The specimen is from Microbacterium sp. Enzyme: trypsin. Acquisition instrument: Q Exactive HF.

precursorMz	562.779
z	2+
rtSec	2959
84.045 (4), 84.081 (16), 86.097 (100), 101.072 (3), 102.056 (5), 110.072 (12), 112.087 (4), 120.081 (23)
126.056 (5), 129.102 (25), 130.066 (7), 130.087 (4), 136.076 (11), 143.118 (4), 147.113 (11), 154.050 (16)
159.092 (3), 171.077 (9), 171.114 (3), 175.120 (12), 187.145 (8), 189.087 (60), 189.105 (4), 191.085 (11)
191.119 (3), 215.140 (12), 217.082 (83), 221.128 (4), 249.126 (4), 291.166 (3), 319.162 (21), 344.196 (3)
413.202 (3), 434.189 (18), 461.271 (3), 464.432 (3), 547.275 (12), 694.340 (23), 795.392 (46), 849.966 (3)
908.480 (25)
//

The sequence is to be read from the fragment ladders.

In neutral form, the 2+ precursor at m/z 562.779 has a mass of 1123.543 Da.

Beginning at water plus a proton (19.018), read the y ions from the C-terminus:
y1 147.113: +128.095 = K
y3 319.162: +172.049 = a mass that would fit D + G
y4 434.189: +115.027 = D
y5 547.275: +113.086 = L/I
y6 694.340: +147.065 = F
y7 795.392: +101.052 = T
y8 908.480: +113.088 = L/I
Mass difference, last y ion to MH+: 216.07 = a mass that would fit D + T, or E + S

The steps fix [gap 216.07]LTFLD[gap 172.049]K, where a mass stands for residues that they leave open. Any L could be I.

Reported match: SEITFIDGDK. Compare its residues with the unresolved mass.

Gap 216.07 -> SE (216.075)
Gap 172.049 -> GD (172.048)
The whole peptide comes to 1123.540 Da, against 1123.543 measured.

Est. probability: 0.99
Peak assignments:
- y1, 147.11
- y3, 319.16
- y4, 434.19
- y5, 547.28
- y6, 694.34
- y7, 795.39
- y8, 908.48
- b2, 217.08
- y1-18, 129.10
- y1-17, 130.09
- b4-18, 413.20
- a2, 189.09
- internal IT-28, 187.15
- internal IT, 215.14
- internal TF-28, 221.13
- internal TF, 249.13
- immonium E-18, 84.05
- immonium K-17, 84.08
- immonium L/I, 86.10
- immonium E, 102.06
- immonium F, 120.08